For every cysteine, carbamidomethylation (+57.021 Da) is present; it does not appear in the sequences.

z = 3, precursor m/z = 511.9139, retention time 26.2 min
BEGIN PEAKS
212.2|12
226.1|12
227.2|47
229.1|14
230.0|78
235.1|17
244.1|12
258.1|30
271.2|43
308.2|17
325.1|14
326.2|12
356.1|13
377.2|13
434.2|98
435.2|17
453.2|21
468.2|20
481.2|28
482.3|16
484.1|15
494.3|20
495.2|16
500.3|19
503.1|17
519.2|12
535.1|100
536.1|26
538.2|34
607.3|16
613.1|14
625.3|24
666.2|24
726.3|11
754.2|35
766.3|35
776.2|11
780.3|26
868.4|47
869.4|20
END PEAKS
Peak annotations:
377.2 → y3
434.2 → y4
535.1 → y5
666.2 → y6
780.3 → y7
271.2 → b2
481.2 → b4
538.2 → b5
625.3 → b6
754.2 → b7
868.4 → b8
500.3 → b9^2+
229.1 → y2-17
607.3 → b6-18
453.2 → a4
435.2 → y4 isotope
536.1 → y5 isotope
869.4 → b8 isotope
Leading candidate: RNPIGSENMTGMAR
Conf.: confident, 99%
PTMs: none
Intensity explained: 57%
Backbone bonds with an ion: 9 of 13
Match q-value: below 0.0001
Protein match: Adenylosuccinate lyase (purB, P12047)
Protein's organism: Bacillus subtilis
Observed mass: 1532.720 Da
Residues whose order the peaks leave open: R1-N2, P3-I4, M12-R14

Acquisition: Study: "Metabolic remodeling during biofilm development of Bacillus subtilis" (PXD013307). Organism of origin: Bacillus subtilis subsp. subtilis NCIB 3610 = ATCC 6051 = DSM 10. Cell pellets lysed in 6 M guanidine HCl with heating, methanol precipitation, reduction/alkylation (TCEP/CAA) in urea, overnight trypsin digestion, Strata-X desalting; peptides analysed by nanoLC-MS/MS on Orbitrap instruments. Sample details: strain: NCIB 3610; material: pellicle biofilm cells; time: 32 h. Digestion enzyme: trypsin. Tandem mass spectra were obtained by HCD. Fragment tolerance: 0.5 m/z.